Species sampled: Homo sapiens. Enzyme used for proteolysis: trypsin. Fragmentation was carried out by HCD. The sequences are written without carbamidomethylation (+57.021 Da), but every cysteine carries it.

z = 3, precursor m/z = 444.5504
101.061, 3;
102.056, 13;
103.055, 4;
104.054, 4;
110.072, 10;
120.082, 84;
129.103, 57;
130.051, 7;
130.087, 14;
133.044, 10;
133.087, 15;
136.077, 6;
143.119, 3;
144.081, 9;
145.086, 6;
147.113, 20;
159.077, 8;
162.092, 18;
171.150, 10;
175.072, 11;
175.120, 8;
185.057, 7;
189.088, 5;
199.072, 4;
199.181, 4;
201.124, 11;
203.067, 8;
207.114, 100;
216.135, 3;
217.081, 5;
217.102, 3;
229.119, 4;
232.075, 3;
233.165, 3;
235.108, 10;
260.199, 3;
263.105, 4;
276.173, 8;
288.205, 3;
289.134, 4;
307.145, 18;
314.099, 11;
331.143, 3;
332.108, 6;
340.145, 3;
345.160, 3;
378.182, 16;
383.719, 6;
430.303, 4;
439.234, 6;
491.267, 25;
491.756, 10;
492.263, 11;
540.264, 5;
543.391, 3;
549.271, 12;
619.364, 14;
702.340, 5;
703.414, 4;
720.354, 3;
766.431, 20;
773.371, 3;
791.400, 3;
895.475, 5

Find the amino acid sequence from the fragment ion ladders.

The precursor, m/z 444.5504 with charge state 3+, has neutral mass 1330.629 Da.

y ions read from the C-terminal end; the starting point is water plus a proton (19.018):
y1 147.113: +128.095 = K
y2 307.145: +160.032 = C(+57.02)
y3 378.182: +71.037 = A
y4 491.267: +113.085 = L/I
y5 619.364: +128.097 = K
y6 766.431: +147.067 = F
y7 895.475: +129.044 = E
Last y -> MH+ (whole peptide): 436.16 = residues left unassigned

From these steps alone: <gap 436.16>EFKLACK. L is written for L/I.

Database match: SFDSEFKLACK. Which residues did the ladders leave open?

436.16: SFDS, 436.159 by calculation
The peptide's calculated mass is 1330.623 Da.

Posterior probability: 99%
Labelled peaks:
mz,ion
102.06,E immonium
120.08,F immonium
129.10,y1-H2O
130.09,y1-NH3
133.04,C(cam) immonium
147.11,y1
175.07,int(DS-CO)
185.06,int(DS-H2O)
189.09,int(SE-CO)
199.07,int(SE-H2O)
203.07,int(DS)
207.11,a2
217.08,int(SE)
232.08,int(AC)
235.11,b2
263.11,int(FD)
276.17,int(FK)
289.13,y2-H2O
307.15,y2
314.10,int(DSE-H2O)
332.11,int(DSE)
345.16,int(LAC)
378.18,y3
383.72,y6²⁺
439.23,y7-H2O²⁺
491.27,y4
491.76,y8²⁺
540.26,y9-H2O²⁺
549.27,y9²⁺
619.36,y5
766.43,y6
895.48,y7